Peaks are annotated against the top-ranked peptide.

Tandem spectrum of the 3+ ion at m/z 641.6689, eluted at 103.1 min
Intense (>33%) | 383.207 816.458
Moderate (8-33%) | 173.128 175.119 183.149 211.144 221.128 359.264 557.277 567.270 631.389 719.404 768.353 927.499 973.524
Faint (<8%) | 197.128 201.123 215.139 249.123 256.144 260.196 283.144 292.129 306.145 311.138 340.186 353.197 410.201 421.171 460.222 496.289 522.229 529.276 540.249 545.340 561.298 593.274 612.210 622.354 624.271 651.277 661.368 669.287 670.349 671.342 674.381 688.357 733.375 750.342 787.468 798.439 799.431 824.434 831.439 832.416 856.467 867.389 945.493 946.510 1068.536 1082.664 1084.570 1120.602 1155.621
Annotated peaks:
260.196 y2
622.354 y5
719.404 y6
816.458 y7
945.493 y8
1155.621 y10
249.123 b2
306.145 b3
540.249 b5
669.287 b6
768.353 b7
798.439 y7-H2O
799.431 y7-NH3
927.499 y8-H2O
522.229 b5-H2O
651.277 b6-H2O
750.342 b7-H2O
221.128 a2
183.149 PL-CO internal
197.128 VP internal
211.144 PL internal
292.129 GYA internal
340.186 PLE internal
410.201 PPTN internal
421.171 GYAE internal
670.349 PPTNFL internal
ID: TFGYAEVPLEPPTNFLK
Assignment confidence: 0.99
Error: +1.2 ppm; Intensity explained: 51%; Cleavages seen: 10 of 16; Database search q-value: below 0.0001; Observed mass: 1921.985 Da; Residues whose order the peaks leave open: T1-F2, Y4-A5, P8-L9, T13-F15, L16-K17

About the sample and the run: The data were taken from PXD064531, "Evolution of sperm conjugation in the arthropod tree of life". Recorded for this sample: organism: Cuerna striata; material: spermatostyles (pooled from several males); extract: SDS-PAGE gel slice, in-gel tryptic digest; fraction: gel slice 4. Digestion of the proteins employed trypsin. Measurements were performed with Orbitrap Fusion Lumos as the instrument.